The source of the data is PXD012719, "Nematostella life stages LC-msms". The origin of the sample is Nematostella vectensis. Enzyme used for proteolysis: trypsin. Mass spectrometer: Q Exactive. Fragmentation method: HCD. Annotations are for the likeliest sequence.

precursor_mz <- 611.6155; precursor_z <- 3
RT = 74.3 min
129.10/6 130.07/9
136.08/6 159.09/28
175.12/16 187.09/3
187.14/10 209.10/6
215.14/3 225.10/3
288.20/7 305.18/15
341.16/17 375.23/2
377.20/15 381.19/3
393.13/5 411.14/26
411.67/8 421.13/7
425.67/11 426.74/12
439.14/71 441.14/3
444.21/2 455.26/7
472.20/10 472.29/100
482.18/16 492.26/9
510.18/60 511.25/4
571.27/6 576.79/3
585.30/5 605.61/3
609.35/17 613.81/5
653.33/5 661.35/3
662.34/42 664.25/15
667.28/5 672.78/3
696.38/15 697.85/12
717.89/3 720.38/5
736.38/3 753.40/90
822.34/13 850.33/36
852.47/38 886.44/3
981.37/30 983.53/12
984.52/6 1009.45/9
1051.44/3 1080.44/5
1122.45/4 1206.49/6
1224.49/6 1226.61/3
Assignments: 175.12 -> y1; 288.20 -> y2; 375.23 -> y3; 472.29 -> y4; 609.35 -> y5; 305.18 -> y5^2; 696.38 -> y6; 753.40 -> y7; 377.20 -> y7^2; 852.47 -> y8; 426.74 -> y8^2; 492.26 -> y9^2; 585.30 -> y10^2; 1226.61 -> y11; 613.81 -> y11^2; 662.34 -> y12^2; 697.85 -> y13^2; 439.14 -> b4; 510.18 -> b5; 664.25 -> b7; 850.33 -> b8; 425.67 -> b8^2; 981.37 -> b9; 1080.44 -> b10; 1224.49 -> b12; 455.26 -> y4-17; 736.38 -> y7-17; 576.79 -> y10-17^2; 653.33 -> y12-18^2; 421.13 -> b4-18; 482.18 -> b9-18^2; 1206.49 -> b12-18; 411.14 -> a4; 822.34 -> a8; 605.61 -> parent-18^3; 209.10 -> int(HA); 225.10 -> int(SH); 341.16 -> int(PGW); 381.19 -> int(VGSH); 472.20 -> int(PGWM); 571.27 -> int(PGWMV); 159.09 -> Imm-W
First choice: C(+39.99)GTHAPGWMVGSHPSLR (70%)